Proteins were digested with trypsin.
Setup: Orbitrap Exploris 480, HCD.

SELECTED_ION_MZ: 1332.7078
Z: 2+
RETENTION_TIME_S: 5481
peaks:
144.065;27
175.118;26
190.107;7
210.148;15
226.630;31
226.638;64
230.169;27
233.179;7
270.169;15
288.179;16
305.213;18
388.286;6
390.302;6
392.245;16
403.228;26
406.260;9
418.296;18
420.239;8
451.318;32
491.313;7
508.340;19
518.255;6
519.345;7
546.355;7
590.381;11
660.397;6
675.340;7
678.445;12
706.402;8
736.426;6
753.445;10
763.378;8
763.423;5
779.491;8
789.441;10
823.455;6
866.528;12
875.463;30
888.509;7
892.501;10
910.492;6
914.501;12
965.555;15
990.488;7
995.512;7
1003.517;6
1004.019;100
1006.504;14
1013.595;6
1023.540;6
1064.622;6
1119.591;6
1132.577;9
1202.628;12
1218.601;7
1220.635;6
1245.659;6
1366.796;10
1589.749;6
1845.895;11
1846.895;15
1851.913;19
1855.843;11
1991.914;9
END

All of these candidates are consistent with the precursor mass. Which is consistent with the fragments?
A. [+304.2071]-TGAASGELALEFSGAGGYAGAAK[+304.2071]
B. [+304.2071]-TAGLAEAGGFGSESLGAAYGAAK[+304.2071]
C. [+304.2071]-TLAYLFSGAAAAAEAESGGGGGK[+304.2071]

C fits best.

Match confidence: almost certain
Annotation: whole tag at 305.213; b1 at 406.260; y1 at 451.318; y2-NH3 at 491.313; y2 at 508.340; b2 at 519.345; b3 at 590.381; y6 at 736.426; b4 at 753.445; y7 at 823.455; b5 at 866.528; y9-NH3 at 1006.504; b6 at 1013.595; y9 at 1023.540